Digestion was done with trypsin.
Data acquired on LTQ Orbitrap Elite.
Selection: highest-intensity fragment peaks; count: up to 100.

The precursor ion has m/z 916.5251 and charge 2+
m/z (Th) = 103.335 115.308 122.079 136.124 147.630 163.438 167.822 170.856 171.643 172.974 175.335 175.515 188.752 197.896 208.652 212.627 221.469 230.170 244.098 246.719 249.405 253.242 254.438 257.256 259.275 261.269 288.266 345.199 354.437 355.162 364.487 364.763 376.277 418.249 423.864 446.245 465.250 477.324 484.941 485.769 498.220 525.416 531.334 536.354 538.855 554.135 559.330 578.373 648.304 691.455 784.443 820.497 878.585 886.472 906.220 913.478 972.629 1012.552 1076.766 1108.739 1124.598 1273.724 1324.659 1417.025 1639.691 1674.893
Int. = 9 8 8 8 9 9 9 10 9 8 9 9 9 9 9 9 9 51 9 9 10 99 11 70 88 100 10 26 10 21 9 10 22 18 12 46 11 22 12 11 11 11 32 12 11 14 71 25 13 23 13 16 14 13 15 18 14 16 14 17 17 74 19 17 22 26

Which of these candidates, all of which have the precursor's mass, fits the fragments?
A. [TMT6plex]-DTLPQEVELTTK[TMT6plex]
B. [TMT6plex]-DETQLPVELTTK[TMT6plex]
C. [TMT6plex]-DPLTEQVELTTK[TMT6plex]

Selected: A, [TMT6plex]-DTLPQEVELTTK[TMT6plex]. The number of matched b and y ions is 12 for A, 8 for B and 8 for C.

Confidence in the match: very strong, 99%
Assignments:
230.17	cleaved tag
345.20	b1
355.16	int. PQE
376.28	y1
418.25	a2
446.25	b2
477.32	y2
531.33	a3
559.33	b3
578.37	y3
691.46	y4
784.44	b5
820.50	y5
913.48	b6
1012.55	b7
1273.72	y9